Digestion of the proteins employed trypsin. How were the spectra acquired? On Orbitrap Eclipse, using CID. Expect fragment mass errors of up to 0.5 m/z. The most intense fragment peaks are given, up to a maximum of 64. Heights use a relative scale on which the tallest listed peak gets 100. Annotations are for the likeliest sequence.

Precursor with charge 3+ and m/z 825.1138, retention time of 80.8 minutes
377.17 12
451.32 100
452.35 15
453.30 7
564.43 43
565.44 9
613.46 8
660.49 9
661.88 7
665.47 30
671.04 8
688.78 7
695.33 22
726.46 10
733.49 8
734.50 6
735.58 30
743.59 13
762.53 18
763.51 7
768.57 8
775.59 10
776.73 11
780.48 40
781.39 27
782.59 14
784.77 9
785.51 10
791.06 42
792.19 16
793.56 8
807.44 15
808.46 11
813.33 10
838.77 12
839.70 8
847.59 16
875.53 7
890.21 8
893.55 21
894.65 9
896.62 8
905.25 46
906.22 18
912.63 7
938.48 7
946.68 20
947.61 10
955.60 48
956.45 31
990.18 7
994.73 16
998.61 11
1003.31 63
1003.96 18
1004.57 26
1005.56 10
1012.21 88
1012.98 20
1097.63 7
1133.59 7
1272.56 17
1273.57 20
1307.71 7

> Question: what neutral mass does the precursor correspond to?
2472.320 Da. Working: subtract the proton mass 1.00728 from the m/z, then multiply by 3.

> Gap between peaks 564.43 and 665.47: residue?
The gap amounts to 101.04; the matching residue is threonine (T) at residue mass 101.05.

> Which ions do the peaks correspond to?
mz,ion
451.32,y1
452.35,y1 13C
564.43,y2
565.44,y2 13C
613.46,y8^2+
661.88,y9-H2O^2+
665.47,y3
671.04,y9^2+
688.78,b12^2+
726.46,y10-H2O^2+
735.58,y10^2+
762.53,y4-H2O
780.48,y4
791.06,b14^2+
847.59,b15^2+
875.53,y5-H2O
893.55,y5
894.65,y5 13C
905.25,b16^2+ or y13^2+
946.68,b17-H2O^2+
955.60,b17^2+
1004.57,b9
1005.56,b9 13C
1012.21,b18^2+
1097.63,y7
1133.59,b10

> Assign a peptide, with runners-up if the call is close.
LHDINAQLVEDQGFLDTLK(+304.21)
Est. probability: 0.99

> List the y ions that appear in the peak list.
y1, y2, y3, y4, y5, y7, y8, y9 and y10.

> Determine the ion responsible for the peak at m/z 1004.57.
m/z 1004.57, ion b9, the first 9 residues (LHDINAQLV), charge 1+.

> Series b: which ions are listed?
b9, b10, b12, b14, b15, b17 and b18.

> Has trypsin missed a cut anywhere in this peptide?
None were missed.